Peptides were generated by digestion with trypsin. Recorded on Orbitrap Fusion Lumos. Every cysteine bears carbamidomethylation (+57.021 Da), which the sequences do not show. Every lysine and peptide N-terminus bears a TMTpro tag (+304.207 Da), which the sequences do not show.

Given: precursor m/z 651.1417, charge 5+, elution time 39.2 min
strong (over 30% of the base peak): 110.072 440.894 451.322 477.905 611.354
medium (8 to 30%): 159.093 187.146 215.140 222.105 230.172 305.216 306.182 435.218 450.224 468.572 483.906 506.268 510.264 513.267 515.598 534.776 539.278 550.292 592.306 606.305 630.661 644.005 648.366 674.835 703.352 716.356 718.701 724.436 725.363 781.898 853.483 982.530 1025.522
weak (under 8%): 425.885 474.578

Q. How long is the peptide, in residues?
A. Residue count: 22.

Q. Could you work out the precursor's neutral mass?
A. 3250.672 Da, from (m/z − 1.00728) × 5.

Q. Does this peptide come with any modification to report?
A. None to report.

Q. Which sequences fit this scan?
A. RCEAFGWHTIIVDGHSVEELCK
Probability correct: 99%

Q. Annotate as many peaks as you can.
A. y1 451.322, y2 611.354, y2²⁺ 306.182, y3 724.436, y4 853.483, y5 982.530, b6 1025.522, b6²⁺ 513.267, b7²⁺ 606.305, b8²⁺ 674.835, b8³⁺ 450.224, b9²⁺ 725.363, b9³⁺ 483.906, b10²⁺ 781.898, b13³⁺ 630.661, b9-H2O²⁺ 716.356, int(TI-CO) 187.146, int(TI) 215.140, immonium H 110.072, immonium W 159.093, cleaved tag 305.216

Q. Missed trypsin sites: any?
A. 1 skipped, after R1.

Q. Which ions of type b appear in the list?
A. b6, b7, b8, b9, b10 and b13.

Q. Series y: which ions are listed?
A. y1, y2, y3, y4 and y5.